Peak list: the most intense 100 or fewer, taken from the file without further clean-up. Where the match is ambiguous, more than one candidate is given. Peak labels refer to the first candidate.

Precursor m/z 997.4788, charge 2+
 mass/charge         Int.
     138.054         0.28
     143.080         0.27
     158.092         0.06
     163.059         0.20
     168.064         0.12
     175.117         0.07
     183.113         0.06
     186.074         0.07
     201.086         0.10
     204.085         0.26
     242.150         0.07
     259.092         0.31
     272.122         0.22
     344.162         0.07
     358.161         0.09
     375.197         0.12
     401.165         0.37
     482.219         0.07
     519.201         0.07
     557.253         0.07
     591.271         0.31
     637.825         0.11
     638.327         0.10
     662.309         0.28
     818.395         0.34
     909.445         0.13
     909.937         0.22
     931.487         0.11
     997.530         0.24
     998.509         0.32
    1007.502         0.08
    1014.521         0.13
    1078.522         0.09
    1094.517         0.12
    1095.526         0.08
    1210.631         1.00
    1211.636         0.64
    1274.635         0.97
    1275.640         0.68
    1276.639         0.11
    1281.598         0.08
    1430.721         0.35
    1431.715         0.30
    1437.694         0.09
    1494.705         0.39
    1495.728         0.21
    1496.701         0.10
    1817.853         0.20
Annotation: 375.197 [y5]; 591.271 [y7]; 662.309 [y8]; 818.395 [y9]; 931.487 [y10]; 1078.522 [y11]; 1274.635 [y13]; 637.825 [y13 2+]; 1437.694 [y14]; 1494.705 [y15]; 143.080 [b2]; 272.122 [b3]; 401.165 [b4]; 557.253 [b6]; 1014.521 [y11-CH4SO]; 1210.631 [y13-CH4SO]; 1430.721 [y15-CH4SO]; 482.219 [b5-H2O]; 201.086 [internal AE]; 259.092 [internal EE]; 344.162 [internal PVM[Oxidation]]; 358.161 [internal EEV]; 638.327 [y13 2+ iso1]; 1211.636 [y13-CH4SO iso1]; 1275.640 [y13 iso1]; 1276.639 [y13 iso2]; 1431.715 [y15-CH4SO iso1]
ID: AAEEVGYPVM[Oxidation]IK[Formyl]ASEGGGGK - 0.90
Mods: oxidation on M10 and formylation on K12; Elemental formula: C85H136N22O31S; Calculated monoisotopic mass: 1992.9463 Da; Bond coverage: 12 of 19; From protein: Acetyl-CoA carboxylase 1 (Acaca, Q5SWU9); Taxon: Mus musculus; Measured neutral mass: 1992.943 Da; Order not fixed by the main ion series: P8-V9, S14-E15, G16-K20

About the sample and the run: The sample was sourced from Mus musculus. Conditions of this sample: treatment: proximity labeling with Lamp1 bait. Digestion was done with trypsin. Recorded with HCD fragmentation (instrument: Q Exactive).